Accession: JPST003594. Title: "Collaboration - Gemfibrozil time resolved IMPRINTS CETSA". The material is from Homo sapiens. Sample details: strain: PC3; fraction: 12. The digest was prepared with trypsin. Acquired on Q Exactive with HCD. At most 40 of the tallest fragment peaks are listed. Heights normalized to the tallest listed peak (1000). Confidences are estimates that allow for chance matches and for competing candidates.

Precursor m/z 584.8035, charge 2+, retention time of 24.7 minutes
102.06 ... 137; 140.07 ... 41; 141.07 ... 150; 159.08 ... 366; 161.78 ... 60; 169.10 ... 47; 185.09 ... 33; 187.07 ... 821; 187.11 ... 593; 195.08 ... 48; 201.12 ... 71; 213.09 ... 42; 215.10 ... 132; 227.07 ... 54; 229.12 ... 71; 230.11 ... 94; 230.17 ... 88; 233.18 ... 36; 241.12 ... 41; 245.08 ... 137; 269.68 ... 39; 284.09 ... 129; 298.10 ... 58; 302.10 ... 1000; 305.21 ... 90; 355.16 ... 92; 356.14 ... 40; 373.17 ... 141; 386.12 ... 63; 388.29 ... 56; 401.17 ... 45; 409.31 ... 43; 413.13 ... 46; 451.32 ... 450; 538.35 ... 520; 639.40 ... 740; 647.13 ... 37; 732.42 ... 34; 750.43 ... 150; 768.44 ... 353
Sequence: GEDVETSK[TMTpro]
Confidence in the match: high, 99%
Also possible: -
Elemental formula: C42[13C]7H82N10[15N]2O20 | Share of listed intensity explained: 83% | Backbone bonds with an ion: 6 of 7 | Protein's organism: Homo sapiens | Order taken from the database: G1-E2
Peak identities: imm(E) 102.06, a2 159.08, b2 187.07, internal DV-CO 187.11, internal VE-CO 201.12, internal DV 215.10, internal ED-H2O 227.07, internal VE 229.12, internal ED 245.08, b3-H2O 284.09, b3 302.10, cleaved tag 305.21, a4 373.17, b4 401.17, y1 451.32, y2 538.35, y3 639.40, y4-H2O 750.43, y4 768.44